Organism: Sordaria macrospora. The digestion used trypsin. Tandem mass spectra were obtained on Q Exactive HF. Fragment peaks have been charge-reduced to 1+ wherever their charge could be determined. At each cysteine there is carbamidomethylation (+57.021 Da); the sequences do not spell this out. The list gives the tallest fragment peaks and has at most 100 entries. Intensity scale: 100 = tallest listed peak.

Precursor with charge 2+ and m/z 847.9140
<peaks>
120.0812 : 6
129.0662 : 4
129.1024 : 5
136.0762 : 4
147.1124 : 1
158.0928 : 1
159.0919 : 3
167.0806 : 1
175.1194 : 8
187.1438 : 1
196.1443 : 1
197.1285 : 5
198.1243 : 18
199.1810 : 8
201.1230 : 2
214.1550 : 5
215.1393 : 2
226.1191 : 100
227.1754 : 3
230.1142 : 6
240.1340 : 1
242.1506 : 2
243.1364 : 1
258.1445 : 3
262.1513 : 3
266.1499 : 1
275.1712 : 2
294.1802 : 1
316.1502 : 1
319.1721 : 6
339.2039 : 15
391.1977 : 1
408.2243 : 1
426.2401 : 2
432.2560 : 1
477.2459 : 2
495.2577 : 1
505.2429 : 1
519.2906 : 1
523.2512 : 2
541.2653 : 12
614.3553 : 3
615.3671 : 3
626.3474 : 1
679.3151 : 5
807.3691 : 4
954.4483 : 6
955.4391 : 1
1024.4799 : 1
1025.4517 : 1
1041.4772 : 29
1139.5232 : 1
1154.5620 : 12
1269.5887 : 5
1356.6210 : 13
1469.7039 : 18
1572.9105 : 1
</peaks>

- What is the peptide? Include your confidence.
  {"PQISDISFQCSLGSR": "very strong"}

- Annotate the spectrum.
  175.1194 (y1) | 262.1513 (y2) | 319.1721 (y3) | 432.2560 (y4) | 519.2906 (y5) | 679.3151 (y6) | 807.3691 (y7) | 954.4483 (y8) | 1041.4772 (y9) | 1154.5620 (y10) | 1269.5887 (y11) | 1356.6210 (y12) | 1469.7039 (y13) | 226.1191 (b2) | 339.2039 (b3) | 426.2401 (b4) | 541.2653 (b5) | 158.0928 (y1-NH3) | 408.2243 (b4-H2O) | 523.2512 (b5-H2O) | 198.1243 (a2) | 201.1230 (internal IS) | 214.1550 (internal QI-CO) | 240.1340 (internal SLG-H2O) | 242.1506 (internal QI) | 258.1445 (internal SLG) | 316.1502 (internal ISD) | 120.0812 (imm. F)

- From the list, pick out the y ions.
  y1, y2, y3, y4, y5, y6, y7, y8, y9, y10, y11, y12 and y13.